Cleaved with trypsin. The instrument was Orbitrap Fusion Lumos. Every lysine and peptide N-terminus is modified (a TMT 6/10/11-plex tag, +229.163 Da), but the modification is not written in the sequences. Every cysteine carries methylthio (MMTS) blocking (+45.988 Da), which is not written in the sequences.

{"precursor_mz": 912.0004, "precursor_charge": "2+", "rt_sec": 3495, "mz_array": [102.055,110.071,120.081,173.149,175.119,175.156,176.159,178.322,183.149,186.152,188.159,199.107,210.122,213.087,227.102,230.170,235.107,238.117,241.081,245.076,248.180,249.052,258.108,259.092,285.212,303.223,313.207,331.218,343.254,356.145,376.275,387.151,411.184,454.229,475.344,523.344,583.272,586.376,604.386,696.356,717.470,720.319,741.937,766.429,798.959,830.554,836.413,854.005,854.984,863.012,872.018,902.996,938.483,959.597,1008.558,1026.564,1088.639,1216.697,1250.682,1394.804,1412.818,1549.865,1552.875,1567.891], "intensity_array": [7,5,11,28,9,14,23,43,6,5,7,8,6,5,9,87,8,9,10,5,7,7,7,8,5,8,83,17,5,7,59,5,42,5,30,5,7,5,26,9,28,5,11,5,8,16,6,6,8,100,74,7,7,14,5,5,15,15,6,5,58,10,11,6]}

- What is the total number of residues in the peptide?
  Number of residues: 11.

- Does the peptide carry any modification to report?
  The answer is yes: phosphorylation on T1.

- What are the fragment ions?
  863.012 is precursor-H3PO4^2; 230.170 is whole tag; 376.275 is y1; 1412.818 is y10; 411.184 is b1; 475.344 is y2; 717.470 is y4; 604.386 is y3; 830.554 is y5; 1088.639 is y7; 1216.697 is y8; 959.597 is y6; 241.081 is int EE-H2O; 696.356 is int PVQEEI; 259.092 is int EE; 102.055 is Imm-E; 583.272 is int PVQEE; 902.996 is precursor-H2O^2; 258.108 is int QE; 1250.682 is b9-H3PO4; 766.429 is b5-H3PO4; 454.229 is int PVQE; 586.376 is y3-H2O; 387.151 is int QEE; 1008.558 is b7-H3PO4; 1394.804 is y10-H2O

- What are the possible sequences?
  T[Phospho]PVQEEIIEVK
Posterior probability: 99%

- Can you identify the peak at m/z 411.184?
  The peak at m/z 411.184 is assigned to b1, which represents the first residue (T), charge 1+.

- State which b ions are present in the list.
  b1.